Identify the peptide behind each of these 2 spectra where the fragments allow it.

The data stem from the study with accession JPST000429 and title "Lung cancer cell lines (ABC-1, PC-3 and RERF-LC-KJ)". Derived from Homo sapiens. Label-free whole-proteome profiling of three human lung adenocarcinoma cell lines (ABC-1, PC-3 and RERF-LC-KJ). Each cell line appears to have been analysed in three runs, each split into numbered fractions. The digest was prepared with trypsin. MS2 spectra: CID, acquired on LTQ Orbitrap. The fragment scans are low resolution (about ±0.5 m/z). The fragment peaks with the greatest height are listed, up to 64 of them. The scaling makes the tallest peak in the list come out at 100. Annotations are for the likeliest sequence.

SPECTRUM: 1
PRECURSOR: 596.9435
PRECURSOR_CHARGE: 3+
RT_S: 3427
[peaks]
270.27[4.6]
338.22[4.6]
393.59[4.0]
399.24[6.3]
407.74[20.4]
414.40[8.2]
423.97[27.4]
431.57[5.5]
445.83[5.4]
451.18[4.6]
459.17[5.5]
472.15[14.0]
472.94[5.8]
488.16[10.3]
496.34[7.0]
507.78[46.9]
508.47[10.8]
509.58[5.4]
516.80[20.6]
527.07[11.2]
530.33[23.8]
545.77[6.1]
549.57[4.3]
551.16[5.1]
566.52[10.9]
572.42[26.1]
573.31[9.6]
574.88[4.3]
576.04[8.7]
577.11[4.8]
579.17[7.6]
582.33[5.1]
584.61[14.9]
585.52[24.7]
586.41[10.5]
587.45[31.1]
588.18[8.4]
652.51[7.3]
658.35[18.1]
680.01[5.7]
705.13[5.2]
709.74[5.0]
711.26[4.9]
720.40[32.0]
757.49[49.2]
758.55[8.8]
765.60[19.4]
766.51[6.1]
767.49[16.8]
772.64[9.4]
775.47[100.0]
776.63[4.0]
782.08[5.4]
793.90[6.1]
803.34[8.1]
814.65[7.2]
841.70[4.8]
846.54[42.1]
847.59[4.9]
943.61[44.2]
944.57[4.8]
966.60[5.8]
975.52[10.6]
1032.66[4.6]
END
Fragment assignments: nothing assigned
Sequence: unassigned

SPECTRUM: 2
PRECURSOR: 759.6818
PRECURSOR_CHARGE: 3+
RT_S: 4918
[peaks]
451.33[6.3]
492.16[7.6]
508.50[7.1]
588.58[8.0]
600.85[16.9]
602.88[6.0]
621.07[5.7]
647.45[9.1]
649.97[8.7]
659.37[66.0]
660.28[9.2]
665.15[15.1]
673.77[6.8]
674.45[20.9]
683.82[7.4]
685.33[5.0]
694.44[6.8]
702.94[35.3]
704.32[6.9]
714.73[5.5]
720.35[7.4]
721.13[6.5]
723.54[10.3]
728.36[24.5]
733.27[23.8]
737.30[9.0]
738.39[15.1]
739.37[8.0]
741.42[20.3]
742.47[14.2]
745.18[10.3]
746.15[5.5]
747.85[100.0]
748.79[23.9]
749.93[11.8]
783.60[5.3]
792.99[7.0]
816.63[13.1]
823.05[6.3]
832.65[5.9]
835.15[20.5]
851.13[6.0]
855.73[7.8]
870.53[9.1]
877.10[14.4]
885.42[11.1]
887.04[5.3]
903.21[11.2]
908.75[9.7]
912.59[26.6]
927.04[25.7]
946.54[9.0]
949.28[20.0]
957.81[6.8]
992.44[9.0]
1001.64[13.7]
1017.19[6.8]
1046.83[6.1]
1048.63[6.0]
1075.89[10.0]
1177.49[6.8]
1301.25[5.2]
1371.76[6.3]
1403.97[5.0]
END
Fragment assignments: nothing assigned
Sequence: no reliable match